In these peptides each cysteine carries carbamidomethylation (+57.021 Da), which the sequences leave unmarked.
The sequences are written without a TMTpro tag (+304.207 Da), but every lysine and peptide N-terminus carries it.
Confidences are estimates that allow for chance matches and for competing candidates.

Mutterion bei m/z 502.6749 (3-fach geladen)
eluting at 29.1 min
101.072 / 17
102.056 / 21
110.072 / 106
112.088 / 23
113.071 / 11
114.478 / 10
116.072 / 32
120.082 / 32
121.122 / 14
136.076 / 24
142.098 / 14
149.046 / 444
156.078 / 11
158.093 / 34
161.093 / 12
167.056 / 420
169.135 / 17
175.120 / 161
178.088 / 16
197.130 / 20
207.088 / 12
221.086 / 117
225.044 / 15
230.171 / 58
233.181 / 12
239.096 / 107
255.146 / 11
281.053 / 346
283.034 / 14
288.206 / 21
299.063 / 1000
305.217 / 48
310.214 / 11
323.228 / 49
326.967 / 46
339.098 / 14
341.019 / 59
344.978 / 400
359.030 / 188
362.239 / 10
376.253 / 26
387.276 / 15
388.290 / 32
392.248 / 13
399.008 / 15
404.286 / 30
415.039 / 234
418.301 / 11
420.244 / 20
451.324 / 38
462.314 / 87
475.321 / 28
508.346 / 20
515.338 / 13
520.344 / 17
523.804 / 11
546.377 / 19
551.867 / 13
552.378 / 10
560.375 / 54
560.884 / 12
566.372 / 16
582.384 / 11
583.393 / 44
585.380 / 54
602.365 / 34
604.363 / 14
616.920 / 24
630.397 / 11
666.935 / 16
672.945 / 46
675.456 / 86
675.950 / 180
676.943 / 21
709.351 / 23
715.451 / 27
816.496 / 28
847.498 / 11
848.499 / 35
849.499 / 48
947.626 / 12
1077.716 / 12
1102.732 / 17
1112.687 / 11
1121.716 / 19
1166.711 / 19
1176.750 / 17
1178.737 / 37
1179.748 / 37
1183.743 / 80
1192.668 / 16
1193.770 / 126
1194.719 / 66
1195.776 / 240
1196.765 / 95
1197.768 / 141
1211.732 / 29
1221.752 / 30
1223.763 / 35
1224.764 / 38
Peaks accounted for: y1 +R 175.120 | y3 +LV 387.276 | y5 +PV 583.393 | y6^2 +K 508.346 | y7 +S 1102.732 | y7^2 551.867 | b1 +V 404.286 | b3^2 +SK 462.314 | b5^2 +PV 560.375 | b6^2 +L 616.920 | y1-NH3 158.093 | y5-NH3 566.372 | imm. R-NH3 112.088 | whole tag 305.217
Ranking:
1. VSKPVLVR (90%)
Mods: only the fixed ones
Elemental formula: C57[13C]14H126N14[15N]4O16
Calculated monoisotopic mass: 1504.9950 Da
Precursor mass error: +5.2 ppm
Intensity explained: 9%
From protein: Endosome/lysosome-associated apoptosis and autophagy regulator 1 (Elapor1, A2AFS3)
Location: 251-258
Order taken from the database: P4-V5

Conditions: Organism of origin: Mus musculus. Sample conditions: material: medial prefrontal cortex. Cleavage enzyme: trypsin. Instrument: Orbitrap Fusion Lumos.